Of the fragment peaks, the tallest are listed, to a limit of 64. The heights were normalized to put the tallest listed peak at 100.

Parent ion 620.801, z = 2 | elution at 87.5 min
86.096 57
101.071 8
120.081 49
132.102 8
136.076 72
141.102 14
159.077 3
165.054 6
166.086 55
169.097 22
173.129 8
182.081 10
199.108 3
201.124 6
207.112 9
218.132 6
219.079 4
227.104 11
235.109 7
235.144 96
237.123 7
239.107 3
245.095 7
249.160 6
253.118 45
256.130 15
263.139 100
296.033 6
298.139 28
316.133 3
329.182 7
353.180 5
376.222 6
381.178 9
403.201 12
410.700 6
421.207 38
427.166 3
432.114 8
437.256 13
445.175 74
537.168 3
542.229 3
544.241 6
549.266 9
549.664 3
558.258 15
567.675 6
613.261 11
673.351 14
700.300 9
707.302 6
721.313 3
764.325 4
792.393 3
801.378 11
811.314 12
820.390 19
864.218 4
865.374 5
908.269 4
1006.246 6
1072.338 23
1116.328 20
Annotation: 86.096 immonium L/I; 120.081 immonium F; 136.076 immonium Y; 141.102 int. PA-CO; 159.077 int. AS; 166.086 y1; 169.097 int. PA; 199.108 int. PE-CO; 219.079 int. AM[Oxidation]; 227.104 int. PE; 235.109 y2-H2O; 235.144 a2; 245.095 int. M[Oxidation]P; 253.118 y2; 256.130 int. PAS; 263.139 b2; 298.139 int. PEA; 316.133 int. AM[Oxidation]P; 376.222 b3; 403.201 y4-H2O; 421.207 y4; 445.175 int. PEAM[Oxidation]; 542.229 int. PEAM[Oxidation]P; 613.261 int. PEAM[Oxidation]PA; 673.351 b6; 792.393 a7; 801.378 y8-CH4SO; 820.390 b7; 865.374 y8
Rank 1: VYLPEAM[Oxidation]PASF, probability 0.99
Molecular formula: C58H85N11O17S
Monoisotopic mass: 1239.5846 Da
Intensity explained: 75%
Backbone bonds with an ion: 6 of 10
From protein: Symplekin (SYMPK, Q92797)
Protein positions: 420-430
Order not fixed by the main ion series: V1-Y2, P4-A6, P8-A9

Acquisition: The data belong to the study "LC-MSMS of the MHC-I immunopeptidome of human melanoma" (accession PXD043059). The sample material stems from Homo sapiens. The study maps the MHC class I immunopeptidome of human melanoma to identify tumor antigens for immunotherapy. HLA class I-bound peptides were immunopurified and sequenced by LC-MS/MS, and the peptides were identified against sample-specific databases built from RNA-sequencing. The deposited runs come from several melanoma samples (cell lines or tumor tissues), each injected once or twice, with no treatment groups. Was there a digestion step? No, the peptides were measured without protease treatment. The instrument was orbitrap.